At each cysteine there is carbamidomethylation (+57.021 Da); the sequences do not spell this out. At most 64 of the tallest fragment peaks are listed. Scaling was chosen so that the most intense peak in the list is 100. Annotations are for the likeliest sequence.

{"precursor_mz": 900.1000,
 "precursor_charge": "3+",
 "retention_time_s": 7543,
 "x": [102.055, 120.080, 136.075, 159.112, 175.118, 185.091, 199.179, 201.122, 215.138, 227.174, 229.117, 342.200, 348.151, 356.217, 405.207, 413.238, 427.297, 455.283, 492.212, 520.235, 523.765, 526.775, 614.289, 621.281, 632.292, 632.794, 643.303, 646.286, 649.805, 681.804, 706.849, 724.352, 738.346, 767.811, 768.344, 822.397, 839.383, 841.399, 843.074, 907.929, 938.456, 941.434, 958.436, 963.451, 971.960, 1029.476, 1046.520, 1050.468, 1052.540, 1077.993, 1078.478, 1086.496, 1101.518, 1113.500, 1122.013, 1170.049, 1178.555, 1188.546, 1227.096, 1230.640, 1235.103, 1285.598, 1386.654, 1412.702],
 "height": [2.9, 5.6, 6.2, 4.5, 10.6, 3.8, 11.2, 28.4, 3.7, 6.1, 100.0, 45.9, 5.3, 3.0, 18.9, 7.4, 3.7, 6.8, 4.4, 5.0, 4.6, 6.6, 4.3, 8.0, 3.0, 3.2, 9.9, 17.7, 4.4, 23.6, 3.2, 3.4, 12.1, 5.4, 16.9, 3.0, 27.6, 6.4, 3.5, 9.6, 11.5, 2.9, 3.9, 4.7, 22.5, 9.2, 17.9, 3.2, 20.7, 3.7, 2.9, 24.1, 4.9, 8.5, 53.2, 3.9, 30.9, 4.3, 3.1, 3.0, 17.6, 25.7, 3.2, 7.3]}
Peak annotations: 229.117 is b2, 1122.013 is y20(2+), 342.200 is b3, 1178.555 is y21(2+), 201.122 is a2, 839.383 is y7, 1285.598 is y11, 1086.496 is y19(2+), 971.960 is y17(2+), 405.207 is y3, 1235.103 is y22(2+), 768.344 is y6, 938.456 is y8, 199.179 is internal IL-CO, 175.118 is y1, 643.303 is y11(2+), 907.929 is y16(2+), 1029.476 is y18(2+), 1113.500 is y20-NH3(2+), 621.281 is y5, 1412.702 is b13, 455.283 is b4, 136.075 is imm(Y), 227.174 is internal IL, 120.080 is imm(F), 348.151 is internal PSY, 520.235 is y4, 1101.518 is y9, 963.451 is y17-NH3(2+), 1188.546 is y10, 1170.049 is y21-NH3(2+), 185.091 is internal PS, 1077.993 is y19-NH3(2+), 706.849 is b13(2+), 1386.654 is y12, 822.397 is y14(2+), 356.217 is internal EIL, 102.055 is imm(E)
Ranked matches: {"VEILANDQGNRTTPSYVAFTDTER via the M+1 peak": "probable, 90%"}
Modifications: none; Intensity explained: 76%; Backbone bonds with an ion: 19 of 23

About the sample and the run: Sample: Homo sapiens. Q-Exactive Plus LC-MS/MS proteomics of cell lysate; S1-S4 are fractions or sample sets, with 'Neg' and 'Pos' probably denoting set labels. Protein cleavage by trypsin. Fragmentation was done with HCD.